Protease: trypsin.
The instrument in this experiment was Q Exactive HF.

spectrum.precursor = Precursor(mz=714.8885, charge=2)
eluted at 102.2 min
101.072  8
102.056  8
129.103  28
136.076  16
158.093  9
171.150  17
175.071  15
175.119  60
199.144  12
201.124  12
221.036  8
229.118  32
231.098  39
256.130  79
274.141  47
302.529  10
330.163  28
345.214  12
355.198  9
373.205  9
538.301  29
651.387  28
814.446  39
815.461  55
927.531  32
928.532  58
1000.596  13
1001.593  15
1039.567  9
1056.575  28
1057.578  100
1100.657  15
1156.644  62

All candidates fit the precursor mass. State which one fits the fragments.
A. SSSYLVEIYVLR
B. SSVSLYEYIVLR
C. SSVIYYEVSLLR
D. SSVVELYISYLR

D; SSVVELYISYLR. Number of matched b and y ions: 2 for A, 3 for B, 3 for C and 9 for D.

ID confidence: 0.99
Marked peaks:
ion	m/z
y1 +R	175.119
y4 +SYL	538.301
y5 +I	651.387
y6 +Y	814.446
y7 +L	927.531
y8 +E	1056.575
b2 +SS	175.071
b3 +V	274.141
b4 +V	373.205
y1-17	158.093
b3-18	256.130
b4-18	355.198
a4	345.214
int VV-28	171.150
int VV	199.144
int IS	201.124
int VE	229.118
E immonium	102.056
Y immonium	136.076